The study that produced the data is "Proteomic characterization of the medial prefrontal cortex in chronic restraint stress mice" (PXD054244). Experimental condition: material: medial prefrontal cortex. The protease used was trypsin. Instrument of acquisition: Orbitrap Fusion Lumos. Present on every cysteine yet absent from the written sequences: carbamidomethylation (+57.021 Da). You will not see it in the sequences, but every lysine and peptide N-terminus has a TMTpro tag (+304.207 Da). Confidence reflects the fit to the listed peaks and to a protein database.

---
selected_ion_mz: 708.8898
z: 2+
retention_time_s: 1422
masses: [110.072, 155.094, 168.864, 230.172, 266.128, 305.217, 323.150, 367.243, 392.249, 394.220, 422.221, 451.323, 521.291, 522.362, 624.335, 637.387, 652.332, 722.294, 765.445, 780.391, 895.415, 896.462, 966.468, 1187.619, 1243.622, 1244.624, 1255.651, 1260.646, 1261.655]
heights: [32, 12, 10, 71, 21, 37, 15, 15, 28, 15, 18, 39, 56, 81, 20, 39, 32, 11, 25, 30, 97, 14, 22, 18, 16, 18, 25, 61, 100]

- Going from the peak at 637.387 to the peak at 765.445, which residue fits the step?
  The residue mass of glutamine (Q) is 128.059, which matches the gap of 128.058.

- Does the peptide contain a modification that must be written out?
  No, there is none to report.

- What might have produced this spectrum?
  SEMQDAK
How sure: high

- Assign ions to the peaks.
  y1 +K = 451.323, y2 +A = 522.362, y3 +D = 637.387, y4 +Q = 765.445, b1 +S = 392.249, b2 +E = 521.291, b3 +M = 652.332, b4 +Q = 780.391, b5 +D = 895.415, a3 = 624.335, tag ion = 305.217

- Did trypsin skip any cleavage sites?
  Zero.

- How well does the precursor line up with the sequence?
  That is an error of +5.3 ppm, since the calculated m/z is 708.8861.